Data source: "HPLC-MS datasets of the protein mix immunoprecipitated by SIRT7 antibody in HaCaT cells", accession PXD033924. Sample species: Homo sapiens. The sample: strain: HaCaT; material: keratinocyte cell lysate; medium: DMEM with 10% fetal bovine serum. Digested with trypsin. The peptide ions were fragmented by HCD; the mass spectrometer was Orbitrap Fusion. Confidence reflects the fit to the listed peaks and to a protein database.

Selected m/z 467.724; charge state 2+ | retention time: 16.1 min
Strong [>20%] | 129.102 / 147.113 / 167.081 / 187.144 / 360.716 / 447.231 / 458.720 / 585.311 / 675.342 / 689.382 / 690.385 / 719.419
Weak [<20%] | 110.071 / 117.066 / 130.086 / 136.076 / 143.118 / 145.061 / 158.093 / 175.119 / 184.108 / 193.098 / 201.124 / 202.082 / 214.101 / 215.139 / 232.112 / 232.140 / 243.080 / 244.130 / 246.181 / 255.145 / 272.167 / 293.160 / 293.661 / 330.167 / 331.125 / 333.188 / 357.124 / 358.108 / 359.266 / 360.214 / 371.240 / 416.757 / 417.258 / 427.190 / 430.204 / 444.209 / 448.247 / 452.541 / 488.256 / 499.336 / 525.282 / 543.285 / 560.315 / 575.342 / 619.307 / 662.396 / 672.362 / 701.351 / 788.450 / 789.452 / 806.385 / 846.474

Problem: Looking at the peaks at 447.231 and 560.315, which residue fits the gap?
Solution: The observed gap, 113.084, agrees with the residue mass of leucine or isoleucine (L/I), 113.084.

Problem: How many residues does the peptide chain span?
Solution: 8 amino acid residues.

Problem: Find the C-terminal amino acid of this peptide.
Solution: R, arginine.

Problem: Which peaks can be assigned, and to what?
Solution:
175.119: y1 +R
232.140: y2 +G
333.188: y3 +T
447.231: y4 +N
560.315: y5 +L
675.342: y6 +D
806.385: y7 +M
158.093: y1-NH3
430.204: y4-NH3
543.285: y5-NH3
243.080: b2-NH3
357.124: b3-H2O
358.108: b3-NH3
232.112: a2
458.720: p-H2O^2+
444.209: internal DLNT

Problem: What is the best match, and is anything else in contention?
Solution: QMDLNTGR
Estimated probability: 99%

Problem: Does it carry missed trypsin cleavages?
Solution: None present.

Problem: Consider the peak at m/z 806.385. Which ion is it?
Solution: The peak at m/z 806.385 is the ion y7, which here means the last 7 residues (MDLNTGR), charge 1+.

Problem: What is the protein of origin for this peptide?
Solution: Ribosome biogenesis protein BMS1 homolog (BMS1, Q14692), residues 419 to 426.

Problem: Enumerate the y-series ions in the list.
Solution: y1, y2, y3, y4, y5, y6 and y7.